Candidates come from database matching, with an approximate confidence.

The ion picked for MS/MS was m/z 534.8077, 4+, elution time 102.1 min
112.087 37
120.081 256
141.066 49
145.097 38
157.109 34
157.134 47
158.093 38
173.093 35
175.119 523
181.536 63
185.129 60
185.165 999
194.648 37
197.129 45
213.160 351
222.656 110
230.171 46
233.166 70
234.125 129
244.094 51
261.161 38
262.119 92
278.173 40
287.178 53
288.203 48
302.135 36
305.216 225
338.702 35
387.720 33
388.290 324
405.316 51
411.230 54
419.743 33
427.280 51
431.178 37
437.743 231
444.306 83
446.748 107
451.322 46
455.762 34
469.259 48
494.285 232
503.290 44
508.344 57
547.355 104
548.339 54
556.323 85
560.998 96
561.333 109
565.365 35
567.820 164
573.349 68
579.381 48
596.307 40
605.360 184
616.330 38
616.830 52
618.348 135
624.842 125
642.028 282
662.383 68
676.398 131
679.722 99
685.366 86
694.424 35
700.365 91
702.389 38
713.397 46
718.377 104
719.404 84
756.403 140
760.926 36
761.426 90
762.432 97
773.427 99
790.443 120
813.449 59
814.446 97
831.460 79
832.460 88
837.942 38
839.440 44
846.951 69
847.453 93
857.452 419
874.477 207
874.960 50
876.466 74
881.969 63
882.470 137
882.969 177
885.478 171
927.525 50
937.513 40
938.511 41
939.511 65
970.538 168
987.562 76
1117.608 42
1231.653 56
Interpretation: VLAGDK(+304.21)NFITAEELRR
Chance of being right: 0.99
Molecular formula: C88[13C]7H159N25[15N]2O28
Precursor mass error: -0.3 ppm
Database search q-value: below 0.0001
Source protein: Alpha-actinin-4 (Actn4, P57780)
Location: 855-870
Organism: Mus musculus
Neutral mass: 2135.202 Da
Order not fixed by the main ion series: G4-D5, L14-R15
Fragment annotation:
112.087 Imm-R-NH3
120.081 Imm-F
145.097 TA-CO internal
157.109 y1-H2O
157.134 LA-CO internal
158.093 y1-NH3
173.093 TA internal
175.119 y1
185.129 LA internal
185.165 a2
213.160 b2
222.656 y3 2+
233.166 FI-CO internal
234.125 NF-CO internal
244.094 AGD internal
261.161 FI internal
262.119 NF internal
278.173 y4-H2O 2+
287.178 y4 2+
302.135 TAE internal
305.216 whole tag
427.280 y3-NH3
431.178 TAEE internal
437.743 y7 2+
444.306 y3
494.285 y8 2+
547.355 K(+304.21)N internal
548.339 DK(+304.21) internal
556.323 y4-NH3
560.998 y11 3+
561.333 y11 3+ isotope
567.820 y9 2+
573.349 y4
605.360 GDK(+304.21) internal
616.330 y10-NH3 2+
616.830 y10-NH3 2+ isotope
618.348 y13 3+
624.842 y10 2+
642.028 y14 3+
662.383 DK(+304.21)N internal
676.398 AGDK(+304.21) internal
679.722 y15 3+
685.366 y5-NH3
694.424 K(+304.21)NF internal
702.389 y5
719.404 GDK(+304.21)N internal
756.403 y6-NH3
773.427 y6
857.452 y7-NH3
874.477 y7
970.538 y8-NH3
987.562 y8
1117.608 y9-NH3
1231.653 y10-NH3

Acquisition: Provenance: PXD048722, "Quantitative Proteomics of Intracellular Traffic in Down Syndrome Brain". The specimen is from Mus musculus. Sample details: strain: Ts65Dn x B6C3F1 offspring; material: cerebral cortex synaptic fraction; extract: Triton-insoluble synaptic fraction. Protease for the digest: trypsin. Tandem mass spectra were obtained on Orbitrap Fusion.